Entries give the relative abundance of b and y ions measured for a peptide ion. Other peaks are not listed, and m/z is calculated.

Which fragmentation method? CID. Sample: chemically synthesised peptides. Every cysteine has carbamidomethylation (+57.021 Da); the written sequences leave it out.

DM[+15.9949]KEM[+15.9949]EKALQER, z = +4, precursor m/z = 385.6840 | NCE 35
175.119 2% y1,
196.086 1% b3^2+,
216.614 1% y3^2+,
260.607 1% b4^2+,
263.070 2% b2,
273.156 1% y4^2+,
304.162 13% y2,
334.125 3% b5^2+,
340.843 10% y8^3+,
370.172 100% b9^3+,
372.722 13% y6^2+,
391.165 1% b3,
412.858 1% b10^3+,
426.555 49% y10^3+,
432.220 6% y3,
437.243 3% y7^2+,
455.872 1% b11^3+,
462.694 1% b7^2+,
475.567 12% y11^3+,
498.212 1% b8^2+,
510.761 2% y8^2+,
520.207 1% b4,
545.304 2% y4,
554.754 2% b9^2+,
575.282 1% y9^2+,
616.341 1% y5,
618.784 1% b10^2+,
639.330 1% y10^2+,
667.243 1% b5,
744.436 1% y6,
796.285 1% b6

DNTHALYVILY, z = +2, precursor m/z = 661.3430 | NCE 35
230.077 1% b2,
270.114 1% b5^2+,
295.165 15% y2,
326.656 1% b6^2+,
331.125 1% b3,
408.188 9% b7^2+,
408.249 9% y3,
457.722 3% b8^2+,
468.184 1% b4,
496.284 1% y8^2+,
507.318 3% y4,
514.264 52% b9^2+,
539.221 1% b5,
546.808 1% y9^2+,
570.806 100% b10^2+,
603.830 1% y10^2+,
652.305 9% b6,
670.381 1% y5,
783.465 1% y6,
815.368 5% b7,
854.502 1% y7,
914.437 32% b8,
991.561 1% y8,
1027.521 51% b9,
1092.609 1% y9,
1140.605 7% b10,
1206.652 1% y10

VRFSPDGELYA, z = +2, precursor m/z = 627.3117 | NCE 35
253.118 13% y2,
256.177 1% b2,
294.169 1% b5^2+,
351.682 1% b6^2+,
366.202 1% y3,
380.193 1% b7^2+,
403.245 1% b3,
444.714 1% b8^2+,
490.277 11% b4,
495.245 1% y4,
501.256 10% b9^2+,
552.266 1% y5,
577.777 1% y10^2+,
582.788 100% b10^2+,
587.330 1% b5,
667.293 1% y6,
702.357 1% b6,
759.378 2% b7,
764.346 9% y7,
851.378 1% y8,
888.421 5% b8,
998.447 2% y9,
1001.505 33% b9,
1154.548 1% y10,
1164.568 1% b10

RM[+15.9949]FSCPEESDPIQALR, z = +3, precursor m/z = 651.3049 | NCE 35
226.110 1% b3^2+,
244.153 1% y4^2+,
288.203 4% y2,
304.144 1% b2,
349.221 27% y6^2+,
349.641 27% b5^2+,
359.240 10% y3,
398.167 1% b6^2+,
406.735 2% y7^2+,
450.251 5% y8^2+,
451.212 2% b3,
462.689 13% b7^2+,
487.299 12% y4,
514.772 3% y9^2+,
527.210 41% b8^2+,
538.244 4% b4,
570.726 25% b9^2+,
579.293 1% y10^2+,
600.383 4% y5,
628.240 100% b10^2+,
676.766 3% b11^2+,
697.436 78% y6,
698.275 45% b5,
707.835 1% y12^2+,
733.308 10% b12^2+,
751.351 1% y13^2+,
795.328 1% b6,
797.337 17% b13^2+,
812.462 18% y7,
832.856 11% b14^2+,
889.398 46% b15^2+,
899.495 21% y8,
924.370 7% b7,
1028.537 9% y9,
1053.413 3% b8,
1140.445 1% b9,
1157.580 1% y10,
1254.632 1% y11,
1255.472 12% b10

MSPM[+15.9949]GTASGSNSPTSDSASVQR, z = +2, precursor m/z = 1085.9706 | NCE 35
303.178 1% y2,
402.246 1% y3,
463.168 1% b4,
489.278 3% y4,
520.189 1% b5,
560.315 2% y5,
621.237 1% b6,
647.347 9% y6,
668.310 1% y13^2+,
692.274 1% b7,
740.337 1% y15^2+,
762.374 3% y7,
779.306 1% b8,
826.380 1% y17^2+,
836.328 1% b9,
849.406 4% y8,
923.360 1% b10,
928.408 1% y19^2+,
950.454 1% y9,
976.934 100% y20^2+,
1020.450 3% y21^2+,
1037.403 4% b11,
1047.506 19% y10,
1124.435 4% b12,
1134.539 9% y11,
1221.487 1% b13,
1248.582 4% y12,
1322.535 1% b14,
1335.614 4% y13,
1392.635 11% y14,
1409.567 1% b15,
1479.667 12% y15,
1524.594 5% b16,
1550.704 7% y16,
1611.626 1% b17,
1651.752 2% y17,
1682.663 2% b18,
1708.773 4% y18,
1769.695 1% b19,
1855.809 1% y19,
1868.764 2% b20,
1952.861 1% y20,
1996.822 2% b21

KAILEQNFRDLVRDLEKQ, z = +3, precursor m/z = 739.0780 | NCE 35
259.153 1% y4^2+,
275.171 2% y2,
278.179 1% b5^2+,
313.223 2% b3,
342.208 1% b6^2+,
399.229 1% b7^2+,
404.214 1% y3,
426.307 2% b4,
444.251 1% y7^2+,
500.793 2% y8^2+,
517.298 5% y4,
550.814 1% b9^2+,
555.350 3% b5,
608.328 5% b10^2+,
632.325 2% y5,
636.357 2% y10^2+,
664.870 2% b11^2+,
683.409 2% b6,
709.891 3% y11^2+,
714.404 2% b12^2+,
766.913 2% y12^2+,
788.426 2% y6,
792.454 3% b13^2+,
797.452 1% b7,
830.942 12% y13^2+,
849.968 23% b14^2+,
887.495 3% y7,
895.463 23% y14^2+,
906.510 5% b15^2+,
944.520 5% b8,
952.005 23% y15^2+,
971.031 37% b16^2+,
1000.579 7% y8,
1008.547 60% y16^2+,
1035.079 100% b17^2+,
1044.066 83% y17^2+,
1100.621 1% b9,
1115.605 1% y9,
1215.648 3% b10,
1271.707 1% y10,
1328.732 1% b11,
1418.775 1% y11,
1427.801 1% b12,
1532.818 1% y12,
1583.902 1% b13

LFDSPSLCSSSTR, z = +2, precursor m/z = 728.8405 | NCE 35
261.160 11% b2,
276.167 2% y2,
349.150 1% y6^2+,
363.199 5% y3,
376.187 13% b3,
450.231 9% y4,
463.219 24% b4,
497.735 21% y9^2+,
537.263 18% y5,
541.251 15% y10^2+,
560.271 3% b5,
598.764 5% y11^2+,
647.304 3% b6,
672.298 11% y12^2+,
697.293 39% y6,
760.388 9% b7,
810.377 10% y7,
897.409 12% y8,
920.418 7% b8,
994.462 100% y9,
1007.450 3% b9,
1081.494 30% y10,
1094.482 3% b10,
1181.514 1% b11,
1196.521 46% y11,
1282.562 1% b12,
1343.590 1% y12

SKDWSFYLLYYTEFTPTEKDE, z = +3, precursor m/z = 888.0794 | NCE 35
259.124 1% b4^2+,
263.087 2% y2,
311.140 1% y5^2+,
331.161 1% b3,
359.666 3% y6^2+,
376.174 1% b6^2+,
391.182 10% y3,
410.190 1% y7^2+,
457.706 2% b7^2+,
514.248 2% b8^2+,
517.241 5% b4,
520.225 6% y4,
548.246 3% y9^2+,
598.770 3% y10^2+,
604.273 1% b5,
621.273 3% y5,
652.322 7% b10^2+,
680.301 4% y11^2+,
718.325 100% y6,
733.853 5% b11^2+,
751.341 6% b6,
761.833 6% y12^2+,
784.377 11% b12^2+,
818.375 8% y13^2+,
819.373 43% y7,
848.898 11% b13^2+,
874.917 3% y14^2+,
914.404 8% b7,
922.432 20% b14^2+,
956.449 2% y15^2+,
966.441 29% y8,
972.956 64% b15^2+,
1021.483 4% b16^2+,
1027.488 13% b8,
1029.983 3% y16^2+,
1072.007 6% b17^2+,
1073.499 5% y17^2+,
1095.484 16% y9,
1136.528 29% b18^2+,
1140.572 15% b9,
1166.538 1% y18^2+,
1196.532 14% y10,
1200.575 60% b19^2+,
1258.089 57% b20^2+,
1303.636 9% b10,
1359.595 8% y11,
1466.699 3% b11,
1522.658 5% y12,
1567.747 1% b12,
1635.742 1% y13,
1696.789 1% b13,
1843.858 1% b14,
1944.905 1% b15

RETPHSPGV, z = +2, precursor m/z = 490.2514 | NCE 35
175.108 2% y2,
272.160 73% y3,
286.151 2% b2,
297.156 2% y6^2+,
311.159 4% b5^2+,
354.675 11% b6^2+,
359.193 26% y4,
387.199 8% b3,
403.201 7% b7^2+,
431.712 19% b8^2+,
484.251 1% b4,
496.251 1% y5,
593.304 6% y6,
621.310 36% b5,
694.352 1% y7,
708.342 100% b6,
805.395 1% b7,
823.394 1% y8,
862.417 1% b8

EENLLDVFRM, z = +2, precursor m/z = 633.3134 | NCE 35
259.092 7% b2,
306.159 20% y2,
373.135 7% b3,
447.249 1% y7^2+,
453.228 58% y3,
486.219 20% b4,
552.296 33% y4,
558.788 37% b9^2+,
568.792 4% y9^2+,
599.304 19% b5,
667.323 100% y5,
714.330 5% b6,
780.407 64% y6,
813.399 9% b7,
893.491 5% y7,
960.467 6% b8,
1007.534 13% y8,
1116.568 4% b9

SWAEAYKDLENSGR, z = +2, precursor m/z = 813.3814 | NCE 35
232.140 1% y2,
274.119 13% b2,
319.172 5% y3,
345.156 9% b3,
433.215 25% y4,
459.736 3% y8^2+,
474.198 7% b4,
476.214 1% b8^2+,
541.267 4% y9^2+,
545.235 11% b5,
562.258 17% y5,
576.786 12% y10^2+,
597.277 3% b10^2+,
641.307 28% y11^2+,
654.299 1% b11^2+,
675.342 69% y6,
676.826 70% y12^2+,
697.815 1% b12^2+,
708.299 10% b6,
769.865 9% y13^2+,
790.369 100% y7,
836.394 1% b7,
918.464 76% y8,
951.421 29% b8,
1064.505 12% b9,
1081.527 71% y9,
1152.564 47% y10,
1193.547 14% b10,
1281.607 15% y11,
1307.590 2% b11,
1352.644 15% y12,
1394.622 1% b12,
1451.644 2% b13,
1538.723 1% y13

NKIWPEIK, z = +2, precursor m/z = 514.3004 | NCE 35
147.113 1% y1,
243.145 29% b2,
260.197 35% y2,
320.184 1% b5^2+,
356.229 48% b3,
384.706 1% b6^2+,
389.239 2% y3,
393.231 1% y6^2+,
441.248 1% b7^2+,
457.279 7% y7^2+,
486.292 32% y4,
542.309 17% b4,
639.361 2% b5,
672.372 100% y5,
768.404 44% b6,
785.456 98% y6,
881.488 9% b7,
913.551 1% y7